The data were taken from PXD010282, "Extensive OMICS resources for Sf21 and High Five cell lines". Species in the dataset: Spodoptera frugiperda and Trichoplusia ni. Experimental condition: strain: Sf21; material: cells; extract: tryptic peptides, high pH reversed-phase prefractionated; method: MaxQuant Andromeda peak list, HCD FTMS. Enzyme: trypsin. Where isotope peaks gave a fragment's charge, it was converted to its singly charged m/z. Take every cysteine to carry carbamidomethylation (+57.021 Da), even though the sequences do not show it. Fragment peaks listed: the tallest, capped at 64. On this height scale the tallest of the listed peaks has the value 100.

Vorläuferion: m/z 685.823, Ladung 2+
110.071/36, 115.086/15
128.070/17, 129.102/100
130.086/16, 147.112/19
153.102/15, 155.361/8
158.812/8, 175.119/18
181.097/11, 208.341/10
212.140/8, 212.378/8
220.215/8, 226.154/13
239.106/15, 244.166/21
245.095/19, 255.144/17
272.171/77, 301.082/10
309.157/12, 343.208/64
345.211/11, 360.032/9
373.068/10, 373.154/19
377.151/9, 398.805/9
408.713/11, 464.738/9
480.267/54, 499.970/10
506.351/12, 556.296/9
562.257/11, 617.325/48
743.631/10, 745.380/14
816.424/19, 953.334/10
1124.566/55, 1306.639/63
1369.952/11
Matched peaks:
mz,ion
175.119,y1 +R
272.171,y2 +P
343.208,y3 +A
480.267,y4 +H
617.325,y5 +H
745.380,y6 +Q
816.424,y7 +A
408.713,y7++
255.144,y2-NH3
1124.566,y10-CH4SO
562.257,b6-CH4SO
373.154,int PM(+15.99)Q
110.071,imm. H
Candidate: (-17.03)-QAPM(+15.99)QAQHHAPR
Assignment confidence: very high
Close rivals: none
Mods: cyclisation to pyroglutamate on the N-terminus and oxidation on M4
Molecular formula: C57H87N21O17S
Explained intensity: 46%
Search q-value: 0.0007
Source protein: KH domain-containing, RNA-binding, signal transduction-associated protein 2 isoform X1 (LOC118277122, A0A9R0DFV0)
Location: 357-368